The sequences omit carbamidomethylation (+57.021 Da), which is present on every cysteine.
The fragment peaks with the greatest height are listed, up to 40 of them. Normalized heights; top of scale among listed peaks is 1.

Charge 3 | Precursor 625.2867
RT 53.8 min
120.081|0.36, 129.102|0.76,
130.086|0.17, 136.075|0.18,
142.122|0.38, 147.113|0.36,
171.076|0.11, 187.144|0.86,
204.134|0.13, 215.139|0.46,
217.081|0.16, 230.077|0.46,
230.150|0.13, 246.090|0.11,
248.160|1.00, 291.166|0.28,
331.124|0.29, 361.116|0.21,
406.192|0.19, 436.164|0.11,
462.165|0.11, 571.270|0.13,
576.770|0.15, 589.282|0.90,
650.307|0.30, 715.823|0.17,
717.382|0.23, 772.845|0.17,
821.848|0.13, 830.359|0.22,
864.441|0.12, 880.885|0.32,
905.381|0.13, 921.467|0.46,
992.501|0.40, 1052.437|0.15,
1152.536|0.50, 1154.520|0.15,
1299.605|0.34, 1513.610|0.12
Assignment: ITDNMFCAGFKPEDTK
P(correct): 0.99
Alternatives: none found
Modifications: only the fixed ones | Formula: C81H124N20O27S2 | Backbone bonds with an ion: 13 of 15 | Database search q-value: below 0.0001 | Protein: Prothrombin (f2, A0A8C4GZK5) | Location: 537-552 | Order taken from the database: P12-D14
Annotated peaks:
120.081|0.36 [immonium F], 129.102|0.76 [y1-H2O],
130.086|0.17 [y1-NH3], 136.075|0.18 [unknown],
142.122|0.38 [unknown], 147.113|0.36 [y1],
171.076|0.11 [unknown], 187.144|0.86 [a2],
204.134|0.13 [unknown], 215.139|0.46 [b2],
217.081|0.16 [internal TD], 230.077|0.46 [internal DN],
230.150|0.13 [y2-H2O], 246.090|0.11 [internal NM],
248.160|1.00 [y2], 291.166|0.28 [unknown],
331.124|0.29 [internal TDN], 361.116|0.21 [internal DNM],
406.192|0.19 [unknown], 436.164|0.11 [internal FCAG],
462.165|0.11 [internal TDNM], 571.270|0.13 [y5-H2O],
576.770|0.15 [y10²⁺], 589.282|0.90 [y5],
650.307|0.30 [y11²⁺], 715.823|0.17 [y12²⁺],
717.382|0.23 [y6], 772.845|0.17 [y13²⁺],
821.848|0.13 [y14-NH3²⁺], 830.359|0.22 [y14²⁺],
864.441|0.12 [y7], 880.885|0.32 [y15²⁺],
905.381|0.13 [unknown], 921.467|0.46 [y8],
992.501|0.40 [y9], 1052.437|0.15 [unknown],
1152.536|0.50 [y10], 1154.520|0.15 [unknown],
1299.605|0.34 [y11], 1513.610|0.12 [unknown]

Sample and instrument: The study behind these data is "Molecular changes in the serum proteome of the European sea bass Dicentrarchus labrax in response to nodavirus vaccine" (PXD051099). The sample originates from Dicentrarchus labrax. Proteolytic enzyme: trypsin. Instrument of acquisition: Orbitrap Exploris 480.